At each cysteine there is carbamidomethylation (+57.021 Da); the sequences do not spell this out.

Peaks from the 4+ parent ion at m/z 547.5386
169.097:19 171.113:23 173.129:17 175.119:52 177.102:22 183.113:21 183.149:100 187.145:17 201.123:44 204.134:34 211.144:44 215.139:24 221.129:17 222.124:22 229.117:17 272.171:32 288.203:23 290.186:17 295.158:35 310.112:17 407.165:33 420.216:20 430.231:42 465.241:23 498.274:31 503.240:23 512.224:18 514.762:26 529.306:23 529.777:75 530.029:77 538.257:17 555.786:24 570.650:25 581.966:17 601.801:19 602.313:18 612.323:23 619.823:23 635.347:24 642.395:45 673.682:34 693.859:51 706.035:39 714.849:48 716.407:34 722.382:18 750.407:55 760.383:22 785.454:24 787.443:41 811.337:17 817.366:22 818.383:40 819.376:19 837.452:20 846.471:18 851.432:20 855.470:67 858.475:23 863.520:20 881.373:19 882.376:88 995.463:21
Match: APDGHPLIYLDHAATSQKPR - near certain
Mods: none
Elemental formula: C97H151N29O29
Precursor mass error: +0.9 ppm
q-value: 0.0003
Measured neutral mass: 2186.125 Da
Stretches of unproven order: G4-H5, P6-L7, T15-K18
Fragment annotation: {"b2": 169.097, "y1": 175.119, "y2": 272.171, "internal DGH": 310.112, "internal PDGH": 407.165, "y9++": 498.274, "y19++++": 529.777, "y19++++ M+1": 530.029, "y10++": 555.786, "y15+++": 570.650, "y11++": 612.323, "y17+++": 635.347, "y18+++": 673.682, "y12++": 693.859, "y19+++": 706.035, "y6": 716.407, "y13++": 750.407, "y7": 787.443, "y15-H2O++": 846.471, "y15++": 855.470, "y8": 858.475}

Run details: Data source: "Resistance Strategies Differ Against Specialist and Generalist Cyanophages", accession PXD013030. Cleaved with trypsin. Note that the data were acquired on Q Exactive with HCD fragmentation.